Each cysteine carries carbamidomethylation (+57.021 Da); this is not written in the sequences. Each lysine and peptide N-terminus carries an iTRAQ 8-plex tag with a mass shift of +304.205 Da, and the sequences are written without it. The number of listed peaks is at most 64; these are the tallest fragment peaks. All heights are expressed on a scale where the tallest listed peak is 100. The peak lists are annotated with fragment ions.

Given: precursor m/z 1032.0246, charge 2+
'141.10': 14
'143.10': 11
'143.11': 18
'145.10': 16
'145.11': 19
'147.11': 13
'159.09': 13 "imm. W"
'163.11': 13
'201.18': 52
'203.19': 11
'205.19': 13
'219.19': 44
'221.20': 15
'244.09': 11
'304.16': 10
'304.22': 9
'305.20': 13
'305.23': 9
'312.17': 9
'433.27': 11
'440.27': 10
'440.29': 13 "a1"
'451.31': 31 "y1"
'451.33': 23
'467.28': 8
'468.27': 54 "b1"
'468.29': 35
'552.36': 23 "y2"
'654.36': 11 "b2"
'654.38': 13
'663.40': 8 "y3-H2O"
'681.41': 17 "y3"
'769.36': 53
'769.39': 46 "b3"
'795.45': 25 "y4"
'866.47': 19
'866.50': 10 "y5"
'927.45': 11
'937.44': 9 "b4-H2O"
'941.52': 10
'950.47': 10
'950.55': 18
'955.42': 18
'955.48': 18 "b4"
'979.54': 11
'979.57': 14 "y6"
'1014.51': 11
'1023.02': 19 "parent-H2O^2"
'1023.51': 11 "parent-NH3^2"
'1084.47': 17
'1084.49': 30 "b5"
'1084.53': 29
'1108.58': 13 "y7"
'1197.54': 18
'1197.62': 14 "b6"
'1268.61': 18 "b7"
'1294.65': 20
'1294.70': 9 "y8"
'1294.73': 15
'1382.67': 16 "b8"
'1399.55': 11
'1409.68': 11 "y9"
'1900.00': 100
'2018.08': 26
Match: YWDWELANETK - very high
Chemical formula: C82[13C]14H139N21[15N]2O27
Monoisotopic mass: 2062.0621 Da
Backbone bonds with an ion: 10 of 10
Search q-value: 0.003

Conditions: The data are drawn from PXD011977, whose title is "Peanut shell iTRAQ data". organism=Arachis hypogaea. Sample conditions: run type: fraction series; material: shell; extract: high-pH reversed-phase peptide fraction; itraq channels: mixed treatment conditions. The digest was prepared with trypsin. MS used: TripleTOF 5600.